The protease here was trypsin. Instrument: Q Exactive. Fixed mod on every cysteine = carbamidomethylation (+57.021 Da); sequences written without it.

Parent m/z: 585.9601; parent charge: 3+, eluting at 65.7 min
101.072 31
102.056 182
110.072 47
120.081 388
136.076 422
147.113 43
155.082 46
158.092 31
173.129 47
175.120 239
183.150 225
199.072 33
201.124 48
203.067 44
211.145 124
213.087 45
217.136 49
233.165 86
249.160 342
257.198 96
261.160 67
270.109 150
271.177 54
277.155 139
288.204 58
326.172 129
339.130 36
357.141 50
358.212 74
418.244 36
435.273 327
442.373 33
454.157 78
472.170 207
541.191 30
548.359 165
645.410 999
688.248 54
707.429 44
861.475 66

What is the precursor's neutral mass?
That works out to 1754.858 Da: (m/z − 1.00728) × 3.

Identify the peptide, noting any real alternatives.
IYFPGDSDSEPIFIR (0.99)

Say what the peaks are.
102.056  imm(E)
120.081  imm(F)
136.076  imm(Y)
155.082  int. PG
158.092  y1-NH3
175.120  y1
183.150  int. PI-CO
203.067  int. DS
211.145  int. PI
233.165  int. IF-CO
249.160  a2
261.160  int. IF
270.109  int. PGD
271.177  y2-NH3
277.155  b2
288.204  y2
357.141  int. PGDS
358.212  int. PIF
418.244  y3-NH3
435.273  y3
472.170  int. PGDSD
548.359  y4
645.410  y5

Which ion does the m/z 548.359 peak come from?
Peak m/z 548.359 -> y4: the last 4 residues (IFIR), charge 1+.

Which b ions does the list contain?
b2.

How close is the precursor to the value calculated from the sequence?
Compared with the calculated m/z (585.9578), the error amounts to +3.9 ppm.